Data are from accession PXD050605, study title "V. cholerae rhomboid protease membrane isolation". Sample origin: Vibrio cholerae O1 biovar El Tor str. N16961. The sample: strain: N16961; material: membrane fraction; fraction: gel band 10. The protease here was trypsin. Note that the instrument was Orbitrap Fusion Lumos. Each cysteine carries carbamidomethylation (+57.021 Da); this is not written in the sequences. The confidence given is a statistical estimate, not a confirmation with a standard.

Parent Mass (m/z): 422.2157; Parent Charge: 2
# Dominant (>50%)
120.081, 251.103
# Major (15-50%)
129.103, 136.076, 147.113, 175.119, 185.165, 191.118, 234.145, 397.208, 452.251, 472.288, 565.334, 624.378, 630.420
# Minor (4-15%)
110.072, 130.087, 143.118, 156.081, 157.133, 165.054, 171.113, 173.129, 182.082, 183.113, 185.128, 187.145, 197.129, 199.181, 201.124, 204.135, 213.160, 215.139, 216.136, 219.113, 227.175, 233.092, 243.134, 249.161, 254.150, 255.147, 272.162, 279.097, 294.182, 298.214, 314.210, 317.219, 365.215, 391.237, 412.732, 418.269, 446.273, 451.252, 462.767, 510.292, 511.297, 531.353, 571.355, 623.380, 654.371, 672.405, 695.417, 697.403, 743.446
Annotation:
m/z 120.08: Imm-F
m/z 251.10: a(2)
m/z 136.08: Imm-Y
m/z 129.10: y(1)-18
m/z 452.25: y(4)
m/z 565.33: y(5)
m/z 147.11: y(1)
m/z 130.09: y(1)-17
m/z 294.18: y(2)
m/z 254.15: ISA-18 internal
m/z 272.16: ISA internal
m/z 279.10: b(2)
m/z 365.22: y(3)
Peptide matches:
  DYISAFK (99%)
Modifications: none; Molecular formula: C40H58N8O12; Calculated mass: 842.4174 Da; Error: -0.7 ppm; Protein match: Protein TusC homolog (tusC, Q9KV01); Organism: Vibrio cholerae; Precursor neutral mass: 842.417 Da
Probably mixed in: VIVITIGK [z=2] - y(2) 204.14, b(2) 213.16, y(3) 317.22, y(4) 418.27, y(5) 531.35, y(6) 630.42